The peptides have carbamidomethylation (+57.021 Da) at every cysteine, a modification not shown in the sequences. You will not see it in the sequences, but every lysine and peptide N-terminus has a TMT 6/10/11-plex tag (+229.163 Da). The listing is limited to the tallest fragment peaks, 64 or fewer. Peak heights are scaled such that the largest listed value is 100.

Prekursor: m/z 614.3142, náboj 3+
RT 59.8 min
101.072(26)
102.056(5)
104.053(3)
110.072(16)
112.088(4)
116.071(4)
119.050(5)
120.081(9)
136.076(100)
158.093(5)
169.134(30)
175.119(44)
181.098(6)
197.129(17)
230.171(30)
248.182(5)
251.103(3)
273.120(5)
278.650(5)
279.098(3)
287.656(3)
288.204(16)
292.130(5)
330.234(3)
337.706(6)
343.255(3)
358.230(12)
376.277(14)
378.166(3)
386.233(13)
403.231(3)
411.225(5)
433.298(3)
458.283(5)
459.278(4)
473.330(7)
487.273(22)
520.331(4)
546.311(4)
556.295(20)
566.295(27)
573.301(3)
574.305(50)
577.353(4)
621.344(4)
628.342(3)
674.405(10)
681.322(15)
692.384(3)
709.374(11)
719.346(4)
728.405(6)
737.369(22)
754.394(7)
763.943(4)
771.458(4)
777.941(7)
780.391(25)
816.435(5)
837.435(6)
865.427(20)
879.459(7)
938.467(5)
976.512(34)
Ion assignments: y(1) (175.119); y(3) (403.231); y(4) (566.295); y(5) (681.322); y(6) (780.391); y(7) (879.459); y(8) (976.512); b(1) (358.230); b(2) (487.273); b(3) (574.305); b(4) (737.369); b(5) (865.427); y(1)-NH3 (158.093); y(2)-NH3 (273.120); b(3)-H2O (556.295); a(1) (330.234); a(2) (459.278); a(3) (546.311); a(4) (709.374); a(5) (837.435); PV-CO internal (169.134); PV internal (197.129); SY internal (251.103); DY internal (279.098); YQ internal (292.130); VDY internal (378.166); PVVD internal (411.225); imm. Q (101.072); imm. E (102.056); imm. R-NH3 (112.088); imm. Y (136.076); cleaved tag (230.171)
Suggested sequence: QESYQPVVDYIDR (0.99)
Modified residues: only the fixed ones
Molecular formula: C79[13C]4H126N19[15N]O27
Precursor error: +0.1 ppm
Backbone bonds with an ion: 11 of 12
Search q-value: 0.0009
Protein match: Septin (SEPTIN10, A0A669CQ68)
Location: 134-146
Taxon: Oreochromis niloticus
Order not shown by the fragments: I11-D12

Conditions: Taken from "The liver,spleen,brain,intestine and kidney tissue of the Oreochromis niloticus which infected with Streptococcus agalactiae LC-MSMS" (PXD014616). The sample comes from Oreochromis niloticus niloticus. Enzyme: trypsin. Tandem mass spectra were obtained on Q Exactive by means of HCD fragmentation.